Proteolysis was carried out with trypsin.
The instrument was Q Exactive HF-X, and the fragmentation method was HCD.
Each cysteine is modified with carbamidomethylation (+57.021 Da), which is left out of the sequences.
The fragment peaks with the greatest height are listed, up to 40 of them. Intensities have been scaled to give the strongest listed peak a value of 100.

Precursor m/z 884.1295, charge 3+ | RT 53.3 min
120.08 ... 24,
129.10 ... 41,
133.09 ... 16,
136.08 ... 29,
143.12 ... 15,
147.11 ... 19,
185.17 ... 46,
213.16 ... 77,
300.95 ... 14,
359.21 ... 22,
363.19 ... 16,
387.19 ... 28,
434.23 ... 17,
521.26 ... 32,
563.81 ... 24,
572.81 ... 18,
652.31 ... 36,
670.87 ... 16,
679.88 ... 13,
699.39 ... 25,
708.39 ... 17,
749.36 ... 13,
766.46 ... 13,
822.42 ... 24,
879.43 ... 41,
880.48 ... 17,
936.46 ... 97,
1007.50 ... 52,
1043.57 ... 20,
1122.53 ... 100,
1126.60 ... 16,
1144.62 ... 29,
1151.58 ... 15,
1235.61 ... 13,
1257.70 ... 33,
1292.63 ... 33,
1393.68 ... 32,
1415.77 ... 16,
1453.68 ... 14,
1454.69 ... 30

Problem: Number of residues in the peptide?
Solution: It contains 26 residues.

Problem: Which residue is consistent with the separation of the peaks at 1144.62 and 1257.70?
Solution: The gap amounts to 113.08; the matching residue is leucine or isoleucine (L/I) at residue mass 113.08.

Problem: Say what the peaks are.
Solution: y1 = 147.11, y3 = 363.19, y4 = 434.23, y5 = 521.26, y6 = 652.31, y8 = 822.42, y9 = 879.43, y10 = 936.46, y11 = 1007.50, y12 = 1122.53, y13 = 1235.61, y14 = 1292.63, y15 = 1393.68, b7 = 766.46, b9 = 1043.57, b10 = 1144.62, b10(2+) = 572.81, b11 = 1257.70, b12(2+) = 679.88, b13 = 1415.77, b13(2+) = 708.39, y1-H2O = 129.10, b10-H2O = 1126.60, b10-H2O(2+) = 563.81, b12-H2O(2+) = 670.87, b13-H2O(2+) = 699.39, internal TGID = 387.19, immonium Y = 136.08

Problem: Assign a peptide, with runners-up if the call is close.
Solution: KPLGEQINYTITGIDAGGGIMSATDK [very strong]